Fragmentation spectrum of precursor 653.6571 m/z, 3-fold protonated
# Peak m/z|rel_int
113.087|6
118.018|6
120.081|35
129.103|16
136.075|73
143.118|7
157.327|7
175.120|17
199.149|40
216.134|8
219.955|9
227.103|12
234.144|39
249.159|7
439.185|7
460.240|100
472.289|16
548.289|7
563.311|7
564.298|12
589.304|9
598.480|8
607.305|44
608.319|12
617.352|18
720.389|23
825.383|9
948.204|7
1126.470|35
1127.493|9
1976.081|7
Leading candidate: YYRNLDEDGLIFPESK - 90%
Formula: C89H131N21O29 | Precursor error: +3.7 ppm | Matched intensity: 66% | Source protein: DNA-directed RNA polymerase subunit beta (PF1564, Q8U0M3) | Protein positions: 785-800 | Organism: Pyrococcus furiosus | Observed mass: 1957.949 Da | Order not fixed by the main ion series: Y1-D6, E7-G9, P13-E14, S15-K16
Assigned peaks: y(2) (234.14) | y(4) (460.24) | y(5) (607.31) | y(6) (720.39) | b(6) (825.38) | b(9) (1126.47) | y(1)-18 (129.10) | y(2)-18 (216.13) | y(5)-18 (589.30) | internal-PE (227.10) | imm(F) (120.08) | imm(Y) (136.08)

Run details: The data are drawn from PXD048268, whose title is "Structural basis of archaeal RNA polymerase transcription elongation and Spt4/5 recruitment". The specimen is from Pyrococcus furiosus. Structure-function study of archaeal RNA polymerase and Spt4/5 in Pyrococcus furiosus. Affinity purification-mass spectrometry compared His-tagged RNA polymerase (rpoD-tagged strain) pulldowns with a His-tag-only control strain to identify interacting proteins, four replicates each. Digested with trypsin. Run on Q Exactive HF.